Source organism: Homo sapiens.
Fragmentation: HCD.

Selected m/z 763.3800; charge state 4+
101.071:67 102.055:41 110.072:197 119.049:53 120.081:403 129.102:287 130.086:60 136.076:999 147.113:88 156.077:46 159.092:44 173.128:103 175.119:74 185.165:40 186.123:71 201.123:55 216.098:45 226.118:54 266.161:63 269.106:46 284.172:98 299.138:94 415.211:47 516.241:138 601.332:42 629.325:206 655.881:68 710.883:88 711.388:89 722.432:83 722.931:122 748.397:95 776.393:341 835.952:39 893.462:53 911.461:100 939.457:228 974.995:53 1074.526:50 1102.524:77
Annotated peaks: 147.113 y1 +K, 284.172 y2 +H, 415.211 y3 +M, 835.952 y15^2+, 893.462 y16^2+ +D, 974.995 y17^2+ +Y, 516.241 b4, 629.325 b5 +I, 776.393 b6 +F, 939.457 b7 +Y, 1102.524 b8 +Y, 129.102 y1-H2O, 130.086 y1-NH3, 266.161 y2-H2O, 601.332 a5, 748.397 a6, 911.461 a7, 1074.526 a8, 186.123 int. GK, 216.098 int. TN, 269.106 int. MH, 102.055 immonium E, 110.072 immonium H, 120.081 immonium F, 136.076 immonium Y
Peptide call: RTEEIFYYYDTNTGKEGKLDIVMHK
Match confidence: fairly confident
Modified residues: none; Monoisotopic mass: 3049.4855 Da; Share of listed intensity explained: 78%; Cleavages seen: 10 of 24; Protein's organism: Homo sapiens; Neutral mass: 3049.491 Da